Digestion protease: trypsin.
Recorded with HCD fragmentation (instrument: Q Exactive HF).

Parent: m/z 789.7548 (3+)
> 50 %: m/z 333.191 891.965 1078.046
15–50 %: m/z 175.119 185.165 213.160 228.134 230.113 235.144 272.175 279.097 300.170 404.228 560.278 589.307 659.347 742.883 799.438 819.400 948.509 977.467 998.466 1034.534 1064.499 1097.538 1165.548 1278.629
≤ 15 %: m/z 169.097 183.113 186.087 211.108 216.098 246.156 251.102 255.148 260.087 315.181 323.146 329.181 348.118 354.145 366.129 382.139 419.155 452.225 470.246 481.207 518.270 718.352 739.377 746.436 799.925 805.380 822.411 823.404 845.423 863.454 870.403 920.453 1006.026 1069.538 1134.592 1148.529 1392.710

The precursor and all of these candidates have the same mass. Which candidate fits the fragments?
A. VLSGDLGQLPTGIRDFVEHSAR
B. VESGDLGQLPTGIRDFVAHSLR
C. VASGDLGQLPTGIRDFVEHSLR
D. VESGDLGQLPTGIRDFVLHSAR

A (VLSGDLGQLPTGIRDFVEHSAR). Matching the b and y ions to the spectrum gives 14 for A, 3 for B, 2 for C and 6 for D.

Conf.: secure, 99%
Marked peaks: 175.119 is y1, 246.156 is y2, 333.191 is y3, 470.246 is y4, 845.423 is y7, 742.883 is y13(2+), 863.454 is y15(2+), 891.965 is y16(2+), 948.509 is y17(2+), 1006.026 is y18(2+), 1034.534 is y19(2+), 1078.046 is y20(2+), 1134.592 is y21(2+), 213.160 is b2, 315.181 is y3-H2O, 1069.538 is y20-NH3(2+), 185.165 is a2, 186.087 is internal GQ, 260.087 is internal SGD, 518.270 is internal RDFV